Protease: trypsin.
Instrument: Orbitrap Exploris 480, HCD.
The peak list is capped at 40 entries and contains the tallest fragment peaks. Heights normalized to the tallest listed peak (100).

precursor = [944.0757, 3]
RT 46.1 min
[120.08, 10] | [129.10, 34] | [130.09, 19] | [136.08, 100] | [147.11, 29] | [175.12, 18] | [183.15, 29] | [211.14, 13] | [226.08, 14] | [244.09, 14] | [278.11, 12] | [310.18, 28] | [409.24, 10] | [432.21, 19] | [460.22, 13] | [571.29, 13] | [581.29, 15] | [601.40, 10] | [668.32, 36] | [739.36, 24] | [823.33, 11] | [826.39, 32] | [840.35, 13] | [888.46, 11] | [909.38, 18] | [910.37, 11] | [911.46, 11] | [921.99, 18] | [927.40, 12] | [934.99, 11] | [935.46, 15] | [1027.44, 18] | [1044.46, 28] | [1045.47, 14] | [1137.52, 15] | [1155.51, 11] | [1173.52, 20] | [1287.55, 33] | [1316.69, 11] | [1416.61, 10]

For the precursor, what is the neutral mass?
Result 2829.205 Da; calc: (m/z − 1.00728) × 3.

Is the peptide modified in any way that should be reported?
Modified: yes (dioxidation on W17).

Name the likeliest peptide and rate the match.
YGANVDGYSPIYNENEW[+31.9898]SASGDVYK (probable)

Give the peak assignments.
y1-H2O: 129.10
y1-NH3: 130.09
immonium Y: 136.08
y1: 147.11
PI-CO internal: 183.15
PI internal: 211.14
NE-H2O internal: 226.08
NE internal: 244.09
YN internal: 278.11
y2: 310.18
y3: 409.24
y5: 581.29
y6: 668.32
y7: 739.36
b8-NH3: 823.33
y8: 826.39
b8: 840.35
b9-H2O: 909.38
y9-NH3: 1027.44
y9: 1044.46
b11: 1137.52
y10-H2O: 1155.51
y10: 1173.52
y11: 1287.55

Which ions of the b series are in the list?
b8 and b11.

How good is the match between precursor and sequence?
The calculated m/z equals 944.0753; accordingly, the error equals +0.4 ppm.

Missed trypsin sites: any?
No, none.

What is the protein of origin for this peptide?
Photosystem II 10 kDa polypeptide, chloroplastic (PSBR, P27202), residues 84 to 108.